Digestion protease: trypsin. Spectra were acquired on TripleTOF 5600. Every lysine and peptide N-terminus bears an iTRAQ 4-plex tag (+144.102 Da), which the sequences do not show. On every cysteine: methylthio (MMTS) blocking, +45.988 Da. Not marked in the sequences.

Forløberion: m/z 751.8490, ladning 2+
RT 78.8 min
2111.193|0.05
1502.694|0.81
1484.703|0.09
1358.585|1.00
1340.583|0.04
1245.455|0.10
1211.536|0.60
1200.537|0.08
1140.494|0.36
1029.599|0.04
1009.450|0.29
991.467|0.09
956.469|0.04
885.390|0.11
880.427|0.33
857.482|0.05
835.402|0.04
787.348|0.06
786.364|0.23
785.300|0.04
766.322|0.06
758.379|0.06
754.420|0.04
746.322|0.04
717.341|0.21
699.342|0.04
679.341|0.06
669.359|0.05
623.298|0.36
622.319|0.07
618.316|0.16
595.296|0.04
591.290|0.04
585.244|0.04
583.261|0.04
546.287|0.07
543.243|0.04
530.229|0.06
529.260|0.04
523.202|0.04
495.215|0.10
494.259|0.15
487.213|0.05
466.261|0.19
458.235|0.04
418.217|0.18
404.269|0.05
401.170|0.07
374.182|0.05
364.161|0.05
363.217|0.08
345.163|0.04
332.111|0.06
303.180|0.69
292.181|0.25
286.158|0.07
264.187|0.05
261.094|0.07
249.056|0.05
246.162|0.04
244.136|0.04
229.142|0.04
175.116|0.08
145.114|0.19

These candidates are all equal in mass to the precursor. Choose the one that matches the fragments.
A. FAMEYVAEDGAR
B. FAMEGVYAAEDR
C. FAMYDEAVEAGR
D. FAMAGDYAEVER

Answer: A
Matches (b and y ions) = 14 for A, 9 for B, 9 for C and 8 for D.

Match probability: 0.99
Labelled peaks:
- 175.12: y1
- 264.19: a1
- 292.18: b1
- 303.18: y3
- 363.22: b2
- 466.26: a3
- 494.26: b3
- 530.23: y5-NH3
- 623.30: b4
- 699.34: y7-H2O
- 717.34: y7
- 786.36: b5
- 880.43: y8
- 956.47: b7
- 991.47: y9-H2O
- 1009.45: y9
- 1140.49: y10
- 1200.54: b9
- 1211.54: y11